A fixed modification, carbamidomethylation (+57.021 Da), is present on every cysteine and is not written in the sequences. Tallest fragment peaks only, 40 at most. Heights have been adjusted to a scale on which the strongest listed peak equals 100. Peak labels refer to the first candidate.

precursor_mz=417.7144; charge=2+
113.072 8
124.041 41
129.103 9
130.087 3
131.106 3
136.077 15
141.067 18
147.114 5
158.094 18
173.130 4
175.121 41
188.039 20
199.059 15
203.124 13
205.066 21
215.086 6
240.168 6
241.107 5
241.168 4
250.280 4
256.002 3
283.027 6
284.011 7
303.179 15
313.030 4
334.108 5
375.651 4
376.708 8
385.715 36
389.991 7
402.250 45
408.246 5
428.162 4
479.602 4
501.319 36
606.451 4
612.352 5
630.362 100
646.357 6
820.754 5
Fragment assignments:
  175.121 y1 +R
  303.179 y2 +Q
  402.250 y3 +V
  501.319 y4 +V
  630.362 y5 +E
  205.066 b2 +GM(+15.99)
  334.108 b3 +E
  158.094 y1-17
  612.352 y5-18
  141.067 b2-64
  385.715 p-64^2
Proposed peptide: GM(+15.99)EVVQR
Confidence in the match: 99%
Other contenders: nothing close
Mods: oxidation on M2 | Molecular formula: C33H59N11O12S | Mass error: +9.2 ppm | Intensity explained: 60% | Organism: Homo sapiens | Order taken from the database: G1-M2

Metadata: Species: Homo sapiens. Proteins were digested with trypsin. The fragmentation method was HCD.